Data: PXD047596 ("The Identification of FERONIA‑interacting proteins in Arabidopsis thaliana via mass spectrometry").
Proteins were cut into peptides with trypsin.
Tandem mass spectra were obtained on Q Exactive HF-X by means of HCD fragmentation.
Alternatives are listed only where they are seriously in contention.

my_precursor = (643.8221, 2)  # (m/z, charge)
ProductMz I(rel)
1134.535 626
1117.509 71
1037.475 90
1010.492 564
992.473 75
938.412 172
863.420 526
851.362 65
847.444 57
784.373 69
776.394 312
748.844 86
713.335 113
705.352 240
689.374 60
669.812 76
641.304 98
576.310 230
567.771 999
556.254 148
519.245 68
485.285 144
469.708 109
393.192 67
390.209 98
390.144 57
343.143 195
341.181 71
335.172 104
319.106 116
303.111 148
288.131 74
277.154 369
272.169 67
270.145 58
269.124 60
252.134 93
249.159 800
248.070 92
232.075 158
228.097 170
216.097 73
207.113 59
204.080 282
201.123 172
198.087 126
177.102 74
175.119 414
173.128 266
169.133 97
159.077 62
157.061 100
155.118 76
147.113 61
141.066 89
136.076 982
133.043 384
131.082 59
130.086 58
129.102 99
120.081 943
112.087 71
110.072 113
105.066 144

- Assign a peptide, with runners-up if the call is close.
  YLFSAESVSQR - secure

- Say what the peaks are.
  y1 = 175.119, y3 = 390.209, y5 = 576.310, y6 = 705.352, y7 = 776.394, y8 = 863.420, y9 = 1010.492, b2 = 277.154, y9-H2O = 992.473, a2 = 249.159, int(SA-CO) = 131.082, int(SA-H2O) = 141.066, int(SA) = 159.077, int(SQ-H2O) = 198.087, int(SQ) = 216.097, imm(R-NH3) = 112.087, imm(F) = 120.081, imm(Y) = 136.076

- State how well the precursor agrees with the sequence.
  We calculate m/z 643.8224, so the error is -0.5 ppm.

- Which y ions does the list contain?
  y1, y3, y5, y6, y7, y8 and y9.